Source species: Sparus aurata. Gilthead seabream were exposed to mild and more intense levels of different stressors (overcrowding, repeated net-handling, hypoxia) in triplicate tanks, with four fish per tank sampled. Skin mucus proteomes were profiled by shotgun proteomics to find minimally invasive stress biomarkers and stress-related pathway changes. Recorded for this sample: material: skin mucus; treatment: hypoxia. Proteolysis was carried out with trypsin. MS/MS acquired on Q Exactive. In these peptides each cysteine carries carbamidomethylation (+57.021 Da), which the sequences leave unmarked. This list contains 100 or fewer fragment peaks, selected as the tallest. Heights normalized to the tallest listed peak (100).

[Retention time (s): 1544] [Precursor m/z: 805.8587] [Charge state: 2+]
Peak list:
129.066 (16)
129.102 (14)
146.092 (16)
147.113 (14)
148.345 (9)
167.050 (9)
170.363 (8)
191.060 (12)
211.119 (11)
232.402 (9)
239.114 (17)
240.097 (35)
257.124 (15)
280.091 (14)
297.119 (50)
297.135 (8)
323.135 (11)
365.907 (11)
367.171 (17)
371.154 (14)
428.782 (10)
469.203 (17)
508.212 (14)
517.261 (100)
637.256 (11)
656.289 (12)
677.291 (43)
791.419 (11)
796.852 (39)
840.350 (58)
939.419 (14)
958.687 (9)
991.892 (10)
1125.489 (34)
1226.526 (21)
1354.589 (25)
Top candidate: QQGATGEVYCPSGEK (confidence 99%)
Mods: only the fixed ones; Elemental formula: C66H103N19O26S; Monoisotopic mass: 1609.7042 Da; Precursor mass error: -0.9 ppm; Share of listed intensity explained: 73%; Cleavages seen: 8 of 14; Protein match: Interferon regulatory factor 2 binding protein 2 (IRF2BP2, A0A671VI52); Protein positions: 470-484; Species: Sparus aurata
Identified fragments: internal GA = 129.066, y1-18 = 129.102, y1 = 147.113, b2-18 = 239.114, b2-17 = 240.097, b2 = 257.124, b3-17 = 297.119, b4-18 = 367.171, internal PSGE = 371.154, b5-17 = 469.203, y5 = 517.261, y6 = 677.291, prec-18^2+ = 796.852, y7 = 840.350, y8 = 939.419, y10 = 1125.489, y11 = 1226.526, y13 = 1354.589